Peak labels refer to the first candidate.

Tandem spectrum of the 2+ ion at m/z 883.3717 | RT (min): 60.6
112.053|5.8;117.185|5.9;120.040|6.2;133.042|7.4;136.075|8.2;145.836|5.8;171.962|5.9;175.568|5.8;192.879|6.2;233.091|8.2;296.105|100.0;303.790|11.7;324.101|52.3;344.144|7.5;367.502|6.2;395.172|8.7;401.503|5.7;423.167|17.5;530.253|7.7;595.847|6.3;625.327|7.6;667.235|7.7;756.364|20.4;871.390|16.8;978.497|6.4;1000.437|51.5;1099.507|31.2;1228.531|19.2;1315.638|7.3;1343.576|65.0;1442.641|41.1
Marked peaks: 133.042: a1; 136.075: Imm-Y; 296.105: a2; 324.101: b2; 344.144: internal VDE; 395.172: a3; 423.167: b3; 625.327: y5; 667.235: b5; 756.364: y6; 871.390: y7; 1000.437: y8; 1099.507: y9; 1228.531: y10; 1343.576: y11; 1442.641: y12
Proposed sequence: C[Carbamidomethyl]YVDEVEDMSSLYR
Estimated confidence: 99%
Close rivals: none
Modifications: carbamidomethylation on C1 | Formula: C74H112N18O28S2 | Monoisotopic mass: 1764.7335 Da | Error: -2.6 ppm | Matched intensity: 82% | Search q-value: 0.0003 | Protein match: Tauropine dehydrogenase-like isoform X2 (LOC116298751, A0A6P8ID20) | Protein positions: 287-300

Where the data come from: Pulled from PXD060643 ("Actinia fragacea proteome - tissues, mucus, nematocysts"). Sample: Actinia fragacea. The protein sample was treated with trypsin for digestion. The instrument was Q Exactive HF, and the fragmentation method was HCD.